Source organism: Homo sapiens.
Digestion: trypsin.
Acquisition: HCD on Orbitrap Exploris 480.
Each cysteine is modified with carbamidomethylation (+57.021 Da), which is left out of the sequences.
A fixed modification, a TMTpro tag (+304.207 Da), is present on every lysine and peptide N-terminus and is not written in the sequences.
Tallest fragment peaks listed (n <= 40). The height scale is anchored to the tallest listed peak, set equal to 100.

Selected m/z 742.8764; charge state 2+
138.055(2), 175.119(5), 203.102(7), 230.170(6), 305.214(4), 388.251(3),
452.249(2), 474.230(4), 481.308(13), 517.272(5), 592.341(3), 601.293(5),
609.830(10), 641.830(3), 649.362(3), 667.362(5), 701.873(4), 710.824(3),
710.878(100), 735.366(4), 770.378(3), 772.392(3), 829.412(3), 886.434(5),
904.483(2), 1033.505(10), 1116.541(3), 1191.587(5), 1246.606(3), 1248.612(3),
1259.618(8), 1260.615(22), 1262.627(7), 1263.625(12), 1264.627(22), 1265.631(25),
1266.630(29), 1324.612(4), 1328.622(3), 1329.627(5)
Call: M(ox)FGGPGTASRPS (near certain)
Modifications: oxidation on M1 | Elemental formula: C57[13C]7H102N16[15N]2O20S | Calculated monoisotopic mass: 1483.7414 Da | Matched intensity: 57% | Cleavages seen: 6 of 11 | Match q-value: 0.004 | Protein match: Vimentin (VIM, P08670) | Location: 14-25
What each peak is:
203.102,y2
305.214,tag ion
452.249,b1
517.272,y5
592.341,b3-CH4SO
601.293,y6-NH3
641.830,b10++
649.362,b4-CH4SO
710.878,parent-CH4SO++
772.392,y8
829.412,y9
886.434,y10
904.483,b7-CH4SO
1033.505,y11
1265.631,b10-NH3
1266.630,b10-NH3 isotope